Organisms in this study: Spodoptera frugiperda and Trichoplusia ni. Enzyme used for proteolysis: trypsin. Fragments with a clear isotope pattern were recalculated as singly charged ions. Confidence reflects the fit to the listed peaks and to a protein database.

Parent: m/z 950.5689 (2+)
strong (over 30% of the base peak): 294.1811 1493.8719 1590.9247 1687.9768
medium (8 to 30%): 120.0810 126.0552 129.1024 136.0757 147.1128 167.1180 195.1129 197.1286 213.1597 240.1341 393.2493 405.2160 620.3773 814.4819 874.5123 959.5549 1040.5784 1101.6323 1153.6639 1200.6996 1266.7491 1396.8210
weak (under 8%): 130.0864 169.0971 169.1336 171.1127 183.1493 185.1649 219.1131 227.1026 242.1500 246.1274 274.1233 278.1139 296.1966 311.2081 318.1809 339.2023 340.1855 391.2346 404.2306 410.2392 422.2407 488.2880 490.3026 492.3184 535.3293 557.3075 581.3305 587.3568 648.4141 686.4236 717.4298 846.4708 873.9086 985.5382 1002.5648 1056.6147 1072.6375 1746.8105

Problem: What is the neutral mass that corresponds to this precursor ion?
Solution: Computed: 1899.123 Da. Method: (m/z − 1.00728) × 2.

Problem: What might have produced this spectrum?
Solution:
  VLPPPPVVVQPEIIQFK, probability 0.99

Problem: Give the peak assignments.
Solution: 120.0810 is F immonium | 129.1024 is y1-H2O | 130.0864 is y1-NH3 | 147.1128 is y1 | 167.1180 is int. PP-CO | 169.1336 is int. PV-CO | 185.1649 is a2 | 195.1129 is int. PP | 197.1286 is int. PV | 213.1597 is b2 | 227.1026 is int. PE | 242.1500 is int. IQ | 294.1811 is y2 | 296.1966 is int. PVV | 340.1855 is int. PEI | 391.2346 is int. PPPV | 393.2493 is int. PPVV | 404.2306 is y3-H2O | 405.2160 is y3-NH3 | 422.2407 is y3 | 488.2880 is int. PPPPV | 490.3026 is int. PPPVV | 492.3184 is int. PPVVV | 535.3293 is y4 | 581.3305 is int. PEIIQ | 587.3568 is int. PPPPVV | 620.3773 is int. PPVVVQ | 648.4141 is y5 | 874.5123 is y7 | 985.5382 is y8-NH3 | 1002.5648 is y8 | 1101.6323 is y9 | 1200.6996 is y10 | 1396.8210 is y12 | 1493.8719 is y13 | 1590.9247 is y14 | 1687.9768 is y15

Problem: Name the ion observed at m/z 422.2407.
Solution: The annotation at m/z 422.2407 is y3, which stands for the last 3 residues (QFK), charge 1+.

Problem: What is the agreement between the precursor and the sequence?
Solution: The m/z calculates to 950.5690, so the error is -0.1 ppm.